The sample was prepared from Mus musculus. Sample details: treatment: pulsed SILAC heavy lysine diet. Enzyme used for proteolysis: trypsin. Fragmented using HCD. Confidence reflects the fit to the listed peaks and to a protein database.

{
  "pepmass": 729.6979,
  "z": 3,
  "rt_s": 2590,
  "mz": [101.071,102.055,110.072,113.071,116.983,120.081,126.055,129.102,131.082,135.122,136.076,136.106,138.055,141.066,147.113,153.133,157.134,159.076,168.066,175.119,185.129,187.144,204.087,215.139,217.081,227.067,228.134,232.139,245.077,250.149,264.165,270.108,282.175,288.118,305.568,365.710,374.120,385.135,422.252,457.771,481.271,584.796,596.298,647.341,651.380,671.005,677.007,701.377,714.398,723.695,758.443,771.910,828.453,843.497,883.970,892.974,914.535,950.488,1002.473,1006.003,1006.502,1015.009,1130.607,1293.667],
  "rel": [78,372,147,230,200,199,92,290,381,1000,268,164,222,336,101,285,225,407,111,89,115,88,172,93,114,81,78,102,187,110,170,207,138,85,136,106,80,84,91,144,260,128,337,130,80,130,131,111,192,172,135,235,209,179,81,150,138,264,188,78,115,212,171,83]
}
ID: GTEDELDK[Label:13C(6)]YSEALK[Label:13C(6)]DAQEK[Label:13C(6)]
Estimated confidence: 99%
Mods: a heavy SILAC label on K8, a heavy SILAC label on K14 and a heavy SILAC label on K19 | Calculated mass: 2186.0725 Da | Backbone bonds with an ion: 15 of 18 | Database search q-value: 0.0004
Peaks accounted for:
101.071,immonium Q
102.055,immonium E
131.082,a2
135.122,y1-H2O
136.076,immonium Y
136.106,y1-NH3
141.066,b2-H2O
153.133,y1
157.134,internal AL-CO
159.076,b2
185.129,internal AL
217.081,internal SE
227.067,internal ED-H2O
245.077,internal ED
250.149,internal DK[Label:13C(6)]
264.165,y2-H2O
270.108,b3-H2O
282.175,y2
288.118,b3
365.710,y6++
374.120,internal EDE
385.135,b4-H2O
422.252,y7++
457.771,y8++
481.271,y4
596.298,y5
647.341,y11++
677.007,y17+++
714.398,y12++
723.695,parent-H2O+++
771.910,y13++
828.453,y14++
843.497,y7
883.970,y15-H2O++
892.974,y15++
914.535,y8
950.488,y16++
1006.003,y17-H2O++
1006.502,y17-NH3++
1015.009,y17++
1130.607,y10
1293.667,y11